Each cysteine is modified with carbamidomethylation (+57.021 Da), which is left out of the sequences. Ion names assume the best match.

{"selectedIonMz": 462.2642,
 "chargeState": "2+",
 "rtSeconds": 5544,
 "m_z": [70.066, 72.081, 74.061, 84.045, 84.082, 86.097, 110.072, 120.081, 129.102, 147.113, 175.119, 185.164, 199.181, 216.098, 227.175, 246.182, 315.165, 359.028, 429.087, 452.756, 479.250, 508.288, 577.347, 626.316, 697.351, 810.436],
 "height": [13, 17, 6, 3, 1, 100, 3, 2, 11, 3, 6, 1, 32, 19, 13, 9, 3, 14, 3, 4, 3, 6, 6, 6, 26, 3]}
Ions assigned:
74.061 immonium T
84.082 immonium K-17
86.097 immonium L/I
120.081 immonium F
129.102 y1-18
147.113 y1
199.181 a2
227.175 b2
479.250 y5
626.316 y6
697.351 y7
810.436 y8
Peptide: ILAFSSTGK
Confidence: 0.50
Other possibilities: LLAFSSTGK (prob. 0.50)
The sequence fits with Ile and with Leu.

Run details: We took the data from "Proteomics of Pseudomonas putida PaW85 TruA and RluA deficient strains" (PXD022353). Source species: Pseudomonas putida KT2440. Conditions of this sample: strain: PaW85 (KT2440 isogenic); material: whole cells; genotype: rluA deletion; medium: M9 glucose + casamino acids; time: mid-log phase. The protein sample was treated with trypsin for digestion. Note that the instrument was LTQ Orbitrap XL.